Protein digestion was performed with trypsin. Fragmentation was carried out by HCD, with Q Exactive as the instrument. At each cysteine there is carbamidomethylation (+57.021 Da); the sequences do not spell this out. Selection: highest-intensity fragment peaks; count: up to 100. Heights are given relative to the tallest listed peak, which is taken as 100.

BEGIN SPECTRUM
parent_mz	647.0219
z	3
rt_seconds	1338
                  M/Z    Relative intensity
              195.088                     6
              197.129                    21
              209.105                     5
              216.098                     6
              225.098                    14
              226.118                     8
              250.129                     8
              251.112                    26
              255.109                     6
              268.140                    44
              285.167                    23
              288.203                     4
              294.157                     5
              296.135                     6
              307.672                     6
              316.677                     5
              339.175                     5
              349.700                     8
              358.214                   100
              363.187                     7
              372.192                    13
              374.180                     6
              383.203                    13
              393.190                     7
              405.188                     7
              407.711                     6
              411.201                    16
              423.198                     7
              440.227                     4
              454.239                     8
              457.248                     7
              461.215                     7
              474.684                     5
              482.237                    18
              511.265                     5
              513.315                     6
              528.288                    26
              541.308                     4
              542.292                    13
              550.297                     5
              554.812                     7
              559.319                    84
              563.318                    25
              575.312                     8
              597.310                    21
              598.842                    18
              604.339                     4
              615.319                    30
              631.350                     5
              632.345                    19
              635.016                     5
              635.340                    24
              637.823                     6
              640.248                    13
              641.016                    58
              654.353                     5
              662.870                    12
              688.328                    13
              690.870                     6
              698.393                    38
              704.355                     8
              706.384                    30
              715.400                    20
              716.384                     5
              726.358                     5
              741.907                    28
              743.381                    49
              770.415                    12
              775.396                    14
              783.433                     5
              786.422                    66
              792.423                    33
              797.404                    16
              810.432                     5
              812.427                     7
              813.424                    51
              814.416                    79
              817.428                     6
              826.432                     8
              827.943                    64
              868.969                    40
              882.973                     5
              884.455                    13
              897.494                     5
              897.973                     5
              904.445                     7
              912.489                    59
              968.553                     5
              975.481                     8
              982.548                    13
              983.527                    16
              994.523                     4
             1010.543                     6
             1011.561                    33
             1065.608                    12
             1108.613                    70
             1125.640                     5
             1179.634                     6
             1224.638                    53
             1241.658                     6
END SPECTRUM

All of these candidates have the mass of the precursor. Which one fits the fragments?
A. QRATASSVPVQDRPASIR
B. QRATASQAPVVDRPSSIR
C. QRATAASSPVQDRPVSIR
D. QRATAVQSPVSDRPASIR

Chosen: B (QRATASQAPVVDRPSSIR).

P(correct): 0.99
Annotated peaks: 197.129 PV internal, 216.098 SQ internal, 268.140 b2-NH3, 285.167 b2, 288.203 y2, 339.175 b3-NH3, 349.700 y6-NH3++, 358.214 y6++, 363.187 b7-H2O++, 372.192 b7++, 407.711 b8++, 440.227 b4-NH3, 457.248 b4, 511.265 b5-NH3, 528.288 b5, 541.308 y5-H2O, 542.292 y5-NH3, 554.812 y10-NH3++, 559.319 y5, 563.318 y10++, 597.310 b6-H2O, 598.842 y11++, 615.319 b6, 641.016 prec-H2O+++, 654.353 y12-NH3++, 662.870 y12++, 690.870 b13++, 698.393 y6-NH3, 706.384 y13++, 726.358 b7-NH3, 741.907 y14++, 743.381 b7, 783.433 y15-H2O++, 786.422 a8, 792.423 y15++, 812.427 y7-H2O, 813.424 y7-NH3, 814.416 b8, 817.428 b16-H2O++, 826.432 b16++, 827.943 y16++, 882.973 b17++, 897.494 y17-NH3++, 912.489 y8-NH3, 982.548 a10, 1010.543 b10, 1011.561 y9-NH3, 1108.613 y10-NH3, 1125.640 y10, 1179.634 y11-NH3, 1224.638 b12